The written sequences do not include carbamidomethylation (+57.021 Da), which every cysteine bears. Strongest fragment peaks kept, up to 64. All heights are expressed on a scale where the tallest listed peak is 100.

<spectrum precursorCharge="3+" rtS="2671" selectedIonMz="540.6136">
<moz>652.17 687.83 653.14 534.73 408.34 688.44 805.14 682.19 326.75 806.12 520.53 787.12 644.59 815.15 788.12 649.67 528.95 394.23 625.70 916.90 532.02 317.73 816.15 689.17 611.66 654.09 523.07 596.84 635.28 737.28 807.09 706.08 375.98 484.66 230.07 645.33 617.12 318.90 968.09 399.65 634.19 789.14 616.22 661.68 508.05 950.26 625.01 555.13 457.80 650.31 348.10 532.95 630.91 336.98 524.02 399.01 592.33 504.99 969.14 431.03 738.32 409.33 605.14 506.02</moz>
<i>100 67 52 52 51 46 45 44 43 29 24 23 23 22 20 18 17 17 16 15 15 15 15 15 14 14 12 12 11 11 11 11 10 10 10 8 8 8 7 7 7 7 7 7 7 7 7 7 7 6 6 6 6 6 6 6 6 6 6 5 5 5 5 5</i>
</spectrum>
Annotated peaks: y6²⁺ (326.75); b7-H2O²⁺ (394.23); y7²⁺ (408.34); y8²⁺ (457.80); b8²⁺ (484.66); y9²⁺ (508.05); p-H2O³⁺ (534.73); y5 (555.13); b5 (605.14); y11²⁺ (625.70); y6-H2O (634.19); y6 (652.17); y6+i (653.14); y12²⁺ (682.19); b6 (706.08); b13²⁺ (737.28); b7-H2O (787.12); b7 (805.14); b7+i (806.12); y7 (815.15); y7+i (816.15); b8-H2O (950.26)
Proposed sequence: CPLYATVYPTGIHK
Reliability: secure
Theoretical neutral mass: 1618.8177 Da | Share of listed intensity explained: 53% | Cleavages seen: 8 of 13 | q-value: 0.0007 | Observed mass: 1618.819 Da | Cleavage: one end was not made by the enzyme | Order taken from the database: C1-P2, Y4-A5, T10-H13

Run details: Digestion enzyme: trypsin. MS/MS fragmentation: CID. MS2 resolution: low (0.5 m/z tolerance).